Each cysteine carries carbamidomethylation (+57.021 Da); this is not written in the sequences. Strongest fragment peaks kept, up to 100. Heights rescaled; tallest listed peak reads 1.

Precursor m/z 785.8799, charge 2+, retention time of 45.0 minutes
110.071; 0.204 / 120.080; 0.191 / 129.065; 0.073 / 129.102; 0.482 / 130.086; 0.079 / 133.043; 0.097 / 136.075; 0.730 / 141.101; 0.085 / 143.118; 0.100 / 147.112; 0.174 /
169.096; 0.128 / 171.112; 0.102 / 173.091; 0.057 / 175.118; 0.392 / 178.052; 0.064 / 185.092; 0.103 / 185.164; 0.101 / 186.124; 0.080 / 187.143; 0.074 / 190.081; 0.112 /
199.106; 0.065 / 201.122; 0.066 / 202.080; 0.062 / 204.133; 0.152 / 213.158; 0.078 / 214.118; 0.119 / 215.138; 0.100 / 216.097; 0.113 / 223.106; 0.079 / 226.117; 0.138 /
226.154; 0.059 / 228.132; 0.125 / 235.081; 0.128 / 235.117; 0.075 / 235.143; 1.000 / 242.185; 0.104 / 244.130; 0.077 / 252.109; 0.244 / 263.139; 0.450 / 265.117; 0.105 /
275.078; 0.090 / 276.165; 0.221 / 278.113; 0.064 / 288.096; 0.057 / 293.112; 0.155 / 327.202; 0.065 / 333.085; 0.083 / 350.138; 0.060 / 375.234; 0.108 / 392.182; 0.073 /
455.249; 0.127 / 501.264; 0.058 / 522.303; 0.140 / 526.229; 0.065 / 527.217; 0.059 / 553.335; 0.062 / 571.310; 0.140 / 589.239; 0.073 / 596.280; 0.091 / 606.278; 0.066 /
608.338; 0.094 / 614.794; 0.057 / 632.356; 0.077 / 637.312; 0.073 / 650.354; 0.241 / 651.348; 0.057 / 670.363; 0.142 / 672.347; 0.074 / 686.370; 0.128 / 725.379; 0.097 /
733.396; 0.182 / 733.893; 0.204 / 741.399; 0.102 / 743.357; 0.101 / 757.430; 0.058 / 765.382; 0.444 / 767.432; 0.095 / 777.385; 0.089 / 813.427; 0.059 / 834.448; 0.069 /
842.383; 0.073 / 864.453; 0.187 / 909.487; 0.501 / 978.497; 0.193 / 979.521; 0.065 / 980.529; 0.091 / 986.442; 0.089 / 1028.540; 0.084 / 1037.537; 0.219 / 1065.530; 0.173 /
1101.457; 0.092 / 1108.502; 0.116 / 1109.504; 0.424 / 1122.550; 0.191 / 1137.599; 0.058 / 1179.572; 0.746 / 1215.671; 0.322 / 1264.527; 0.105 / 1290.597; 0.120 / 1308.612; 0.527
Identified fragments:
m/z 235.143: a2
m/z 1179.572: y11
m/z 136.075: immonium Y
m/z 1308.612: y12
m/z 263.139: b2
m/z 765.382: y6
m/z 175.118: y1
m/z 650.354: y5
m/z 276.165: y2
m/z 978.497: y8
m/z 1122.550: y10
m/z 120.080: immonium F
m/z 864.453: y7
m/z 1065.530: y9
m/z 293.112: int(YE)
m/z 522.303: y4
m/z 1290.597: y12-18
m/z 214.118: int(NV)
m/z 375.234: y3
m/z 265.117: int(YE-28)
m/z 186.124: int(NV-28)
m/z 632.356: y5-18
m/z 392.182: b3
m/z 201.122: int(VT)
m/z 202.080: int(SN)
Best match: VYEGGSNVDQFVTR
ID confidence: very high
Modified residues: none
Calculated mass: 1569.7423 Da
Error: +1.9 ppm
Matched intensity: 44%
Bond coverage: 12 of 13
Source protein: N-terminal EF-hand calcium-binding protein 2 (NECAB2, Q7Z6G3)
Protein positions: 154-167
Taxon: Homo sapiens
Observed mass: 1569.745 Da

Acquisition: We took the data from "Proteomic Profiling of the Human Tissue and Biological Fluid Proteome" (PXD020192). Sample species: Homo sapiens. Recorded for this sample: material: frontal cortex; clinical group: normal. Digestion enzyme: trypsin. Run on Q Exactive HF, fragmented with HCD.